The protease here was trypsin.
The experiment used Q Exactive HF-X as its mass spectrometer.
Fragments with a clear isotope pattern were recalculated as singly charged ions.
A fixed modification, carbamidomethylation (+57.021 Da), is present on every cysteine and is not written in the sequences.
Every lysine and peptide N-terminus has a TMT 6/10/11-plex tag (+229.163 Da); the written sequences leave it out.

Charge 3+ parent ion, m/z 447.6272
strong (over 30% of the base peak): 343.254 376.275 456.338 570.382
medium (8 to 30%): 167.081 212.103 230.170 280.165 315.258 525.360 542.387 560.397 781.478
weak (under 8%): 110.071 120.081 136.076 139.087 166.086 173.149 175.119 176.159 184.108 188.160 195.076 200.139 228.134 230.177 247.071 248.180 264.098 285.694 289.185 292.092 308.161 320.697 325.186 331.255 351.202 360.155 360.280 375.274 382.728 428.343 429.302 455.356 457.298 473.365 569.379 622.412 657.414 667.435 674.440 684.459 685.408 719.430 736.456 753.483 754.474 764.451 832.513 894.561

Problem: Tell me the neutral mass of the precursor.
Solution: Take the m/z, subtract 1.00728, multiply what remains by 3, and you get 1339.860 Da.

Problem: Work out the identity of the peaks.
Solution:
mz,ion
184.108,int. NP-CO
200.139,int. LN-CO
212.103,int. NP
228.134,int. LN
230.170,tag ion
315.258,a1
325.186,int. LNP
343.254,b1
376.275,y1
428.343,a2
429.302,y2-H2O
456.338,b2
542.387,a3
560.397,y3
570.382,b3
657.414,y4-NH3
667.435,b4
674.440,y4
753.483,a5
754.474,y5-NH3
764.451,b5-NH3
781.478,b5
894.561,b6

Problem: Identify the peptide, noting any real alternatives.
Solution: {"LLNPNIAK": 0.99}

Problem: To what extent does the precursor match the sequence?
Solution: The theoretical value, m/z 447.6270, yields a relative error of +0.3 ppm.

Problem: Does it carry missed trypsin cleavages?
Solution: There are none.

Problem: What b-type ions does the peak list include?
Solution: b1, b2, b3, b4, b5 and b6.